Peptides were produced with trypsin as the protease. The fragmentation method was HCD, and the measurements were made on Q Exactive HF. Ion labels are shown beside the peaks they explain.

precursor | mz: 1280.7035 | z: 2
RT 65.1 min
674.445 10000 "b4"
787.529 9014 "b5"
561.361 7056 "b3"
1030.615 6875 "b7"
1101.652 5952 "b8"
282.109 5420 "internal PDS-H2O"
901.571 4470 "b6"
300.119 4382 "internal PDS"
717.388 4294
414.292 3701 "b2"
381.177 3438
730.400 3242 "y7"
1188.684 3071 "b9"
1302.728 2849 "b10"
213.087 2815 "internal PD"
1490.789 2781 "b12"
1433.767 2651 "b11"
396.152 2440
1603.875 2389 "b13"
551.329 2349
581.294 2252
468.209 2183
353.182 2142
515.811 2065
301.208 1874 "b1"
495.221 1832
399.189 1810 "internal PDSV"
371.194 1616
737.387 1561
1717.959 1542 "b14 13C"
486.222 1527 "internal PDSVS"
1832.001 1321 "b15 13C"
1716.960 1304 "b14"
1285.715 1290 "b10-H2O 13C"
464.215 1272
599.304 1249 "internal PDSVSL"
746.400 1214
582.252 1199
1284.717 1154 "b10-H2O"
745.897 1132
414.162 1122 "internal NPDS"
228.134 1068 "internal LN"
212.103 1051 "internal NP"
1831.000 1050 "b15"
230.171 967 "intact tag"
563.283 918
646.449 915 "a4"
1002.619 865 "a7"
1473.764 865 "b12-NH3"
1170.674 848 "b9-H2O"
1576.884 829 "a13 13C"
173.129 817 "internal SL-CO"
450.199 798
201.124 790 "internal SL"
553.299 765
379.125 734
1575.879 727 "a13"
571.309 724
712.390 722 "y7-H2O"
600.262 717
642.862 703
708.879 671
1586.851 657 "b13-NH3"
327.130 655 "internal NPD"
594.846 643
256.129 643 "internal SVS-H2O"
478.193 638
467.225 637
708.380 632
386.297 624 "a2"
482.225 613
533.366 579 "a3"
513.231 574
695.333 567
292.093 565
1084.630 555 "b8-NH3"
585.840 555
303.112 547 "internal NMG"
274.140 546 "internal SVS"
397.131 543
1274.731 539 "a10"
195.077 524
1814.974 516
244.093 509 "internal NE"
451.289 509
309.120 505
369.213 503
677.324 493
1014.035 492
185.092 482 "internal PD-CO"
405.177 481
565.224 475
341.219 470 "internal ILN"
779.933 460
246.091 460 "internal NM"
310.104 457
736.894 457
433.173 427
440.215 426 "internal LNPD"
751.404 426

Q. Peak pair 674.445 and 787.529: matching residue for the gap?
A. A gap of 113.084 fits leucine or isoleucine (L/I), residue mass 113.084.

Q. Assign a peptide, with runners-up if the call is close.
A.
#1 (tmt)-AIFILNEASNMGLLNPDSVSLI 0.99

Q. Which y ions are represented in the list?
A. y7.

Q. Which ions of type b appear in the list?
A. b1, b2, b3, b4, b5, b6, b7, b8, b9, b10, b11, b12, b13, b14 and b15.

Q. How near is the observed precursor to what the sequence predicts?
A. Calculation gives m/z 1280.6983, hence an error of +4.0 ppm.